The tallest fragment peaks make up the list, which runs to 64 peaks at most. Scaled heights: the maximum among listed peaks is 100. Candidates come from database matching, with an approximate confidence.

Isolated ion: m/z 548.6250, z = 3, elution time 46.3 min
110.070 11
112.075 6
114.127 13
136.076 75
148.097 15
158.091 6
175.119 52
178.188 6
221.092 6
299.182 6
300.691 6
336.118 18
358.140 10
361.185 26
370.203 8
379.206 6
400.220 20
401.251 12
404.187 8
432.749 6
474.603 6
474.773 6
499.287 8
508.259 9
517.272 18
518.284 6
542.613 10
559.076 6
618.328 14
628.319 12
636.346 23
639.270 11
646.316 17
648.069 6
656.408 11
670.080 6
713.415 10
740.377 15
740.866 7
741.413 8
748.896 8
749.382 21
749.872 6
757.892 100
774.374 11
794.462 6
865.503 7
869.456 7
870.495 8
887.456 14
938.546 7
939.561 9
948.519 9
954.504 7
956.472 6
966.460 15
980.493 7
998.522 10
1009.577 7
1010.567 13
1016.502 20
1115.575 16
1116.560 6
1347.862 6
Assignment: [Dimethyl]-TNEK[Dimethyl]VELQELNDR, good, 90%
Modified residues: dimethylation on the N-terminus and dimethylation on K4
Chemical formula: C69H118N20O26
Monoisotopic mass: 1642.8526 Da
Share of listed intensity explained: 46%
Bonds covered: 10 of 12
Neutral mass: 1642.853 Da
Peak identities: {"y1-NH3": 158.091, "y1": 175.119, "b6-H2O++": 370.203, "b6++": 379.206, "internal NEK[Dimethyl]": 400.220, "y3": 404.187, "internal NEK[Dimethyl]V": 499.287, "y4": 517.272, "p-H2O+++": 542.613, "y10++": 636.346, "y5": 646.316, "b6-NH3": 740.377, "y12-H2O++": 748.896, "y12-NH3++": 749.382, "y12++": 757.892, "y6": 774.374, "y7-H2O": 869.456, "b7": 870.495, "y7": 887.456, "y8": 1016.502, "y9": 1115.575}

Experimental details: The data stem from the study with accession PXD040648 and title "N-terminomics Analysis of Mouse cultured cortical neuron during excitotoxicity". Origin (species): Mus musculus. Recorded for this sample: strain: C57BL/6; material: primary cortical neurons (embryonic, 7 days in vitro); medium: neurobasal medium with B27; extract: N-terminal peptide enrichment (TAILS); fraction: fraction 1. Enzymatic digestion was performed using trypsin. The instrument in this experiment was LTQ Orbitrap; ions were fragmented by HCD.